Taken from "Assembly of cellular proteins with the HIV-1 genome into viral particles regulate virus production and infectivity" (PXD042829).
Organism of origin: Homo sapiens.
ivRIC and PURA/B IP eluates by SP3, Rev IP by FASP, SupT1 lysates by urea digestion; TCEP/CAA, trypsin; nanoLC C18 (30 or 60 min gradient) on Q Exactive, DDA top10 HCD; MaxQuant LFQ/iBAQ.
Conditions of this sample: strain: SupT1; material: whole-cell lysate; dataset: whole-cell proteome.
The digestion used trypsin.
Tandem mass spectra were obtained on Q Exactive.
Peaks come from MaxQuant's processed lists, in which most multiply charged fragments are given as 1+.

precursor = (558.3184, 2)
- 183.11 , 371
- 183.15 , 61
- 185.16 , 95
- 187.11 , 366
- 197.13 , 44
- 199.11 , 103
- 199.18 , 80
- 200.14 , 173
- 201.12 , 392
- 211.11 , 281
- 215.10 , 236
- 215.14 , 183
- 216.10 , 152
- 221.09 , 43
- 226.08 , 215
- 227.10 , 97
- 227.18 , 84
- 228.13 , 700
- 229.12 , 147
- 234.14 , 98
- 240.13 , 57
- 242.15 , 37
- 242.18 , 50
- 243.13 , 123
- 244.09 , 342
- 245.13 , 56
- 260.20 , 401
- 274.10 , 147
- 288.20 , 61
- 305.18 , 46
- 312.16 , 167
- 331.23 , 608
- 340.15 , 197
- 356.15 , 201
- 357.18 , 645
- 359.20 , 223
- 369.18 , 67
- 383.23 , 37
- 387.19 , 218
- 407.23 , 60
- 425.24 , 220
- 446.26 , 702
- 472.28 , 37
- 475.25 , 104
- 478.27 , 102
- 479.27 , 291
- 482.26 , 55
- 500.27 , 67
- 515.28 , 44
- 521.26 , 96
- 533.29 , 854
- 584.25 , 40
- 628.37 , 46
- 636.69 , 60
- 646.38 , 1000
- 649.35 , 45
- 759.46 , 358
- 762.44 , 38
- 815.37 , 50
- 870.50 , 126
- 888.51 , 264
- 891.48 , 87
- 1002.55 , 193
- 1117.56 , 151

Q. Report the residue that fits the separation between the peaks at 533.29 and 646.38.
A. A residue mass of 113.08, that of leucine or isoleucine (L/I), matches the observed gap of 113.09.

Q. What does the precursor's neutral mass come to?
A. Taking the proton mass 1.00728 off the m/z and then multiplying by 2 gives 1114.622 Da.

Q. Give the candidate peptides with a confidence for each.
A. INEILSN(deam)ALK - 0.99

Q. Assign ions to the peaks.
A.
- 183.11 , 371 internal LS-H2O
- 183.15 , 61 ?
- 185.16 , 95 ?
- 187.11 , 366 ?
- 197.13 , 44 ?
- 199.11 , 103 ?
- 199.18 , 80 internal IL-CO
- 200.14 , 173 a2
- 201.12 , 392 internal LS
- 211.11 , 281 b2-NH3
- 215.10 , 236 ?
- 215.14 , 183 internal EI-CO
- 216.10 , 152 internal NE-CO
- 221.09 , 43 ?
- 226.08 , 215 internal NE-H2O
- 227.10 , 97 ?
- 227.18 , 84 internal IL
- 228.13 , 700 b2
- 229.12 , 147 ?
- 234.14 , 98 ?
- 240.13 , 57 ?
- 242.15 , 37 ?
- 242.18 , 50 y2-H2O
- 243.13 , 123 internal EI
- 244.09 , 342 internal NE
- 245.13 , 56 ?
- 260.20 , 401 y2
- 274.10 , 147 internal SN(deam)A
- 288.20 , 61 ?
- 305.18 , 46 ?
- 312.16 , 167 ?
- 331.23 , 608 y3
- 340.15 , 197 b3-NH3
- 356.15 , 201 ?
- 357.18 , 645 b3
- 359.20 , 223 ?
- 369.18 , 67 ?
- 383.23 , 37 ?
- 387.19 , 218 internal LSN(deam)A
- 407.23 , 60 ?
- 425.24 , 220 ?
- 446.26 , 702 y4
- 472.28 , 37 ?
- 475.25 , 104 ?
- 478.27 , 102 ?
- 479.27 , 291 ?
- 482.26 , 55 ?
- 500.27 , 67 ?
- 515.28 , 44 y5-H2O
- 521.26 , 96 ?
- 533.29 , 854 y5
- 584.25 , 40 ?
- 628.37 , 46 y6-H2O
- 636.69 , 60 ?
- 646.38 , 1000 y6
- 649.35 , 45 ?
- 759.46 , 358 y7
- 762.44 , 38 ?
- 815.37 , 50 ?
- 870.50 , 126 y8-H2O
- 888.51 , 264 y8
- 891.48 , 87 ?
- 1002.55 , 193 y9
- 1117.56 , 151 ?